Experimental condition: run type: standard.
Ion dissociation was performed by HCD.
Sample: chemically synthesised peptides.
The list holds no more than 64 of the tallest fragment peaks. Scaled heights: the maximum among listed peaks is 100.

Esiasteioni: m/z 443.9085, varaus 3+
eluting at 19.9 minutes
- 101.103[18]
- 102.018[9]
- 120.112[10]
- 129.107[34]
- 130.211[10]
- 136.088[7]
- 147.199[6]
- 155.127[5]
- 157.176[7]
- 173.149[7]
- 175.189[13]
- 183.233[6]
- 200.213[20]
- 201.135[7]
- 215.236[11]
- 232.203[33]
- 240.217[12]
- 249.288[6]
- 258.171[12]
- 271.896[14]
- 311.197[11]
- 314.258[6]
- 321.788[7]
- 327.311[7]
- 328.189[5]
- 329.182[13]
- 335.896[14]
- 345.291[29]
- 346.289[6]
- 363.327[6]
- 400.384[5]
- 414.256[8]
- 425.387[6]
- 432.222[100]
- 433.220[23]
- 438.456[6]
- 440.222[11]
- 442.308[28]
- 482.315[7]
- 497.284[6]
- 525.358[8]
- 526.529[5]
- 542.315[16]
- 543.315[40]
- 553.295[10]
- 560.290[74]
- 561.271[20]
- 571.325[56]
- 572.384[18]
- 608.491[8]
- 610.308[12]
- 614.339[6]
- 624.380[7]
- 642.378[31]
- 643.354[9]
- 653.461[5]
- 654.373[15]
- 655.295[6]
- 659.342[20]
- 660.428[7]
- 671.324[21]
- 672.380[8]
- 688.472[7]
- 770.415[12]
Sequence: KEALEAQQSLGR 60%
Observed mass: 1328.704 Da
Assigned peaks: b3+ = 329.182, y5-H2O+ = 542.315, b5-H2O+ = 553.295, b7+ = 770.415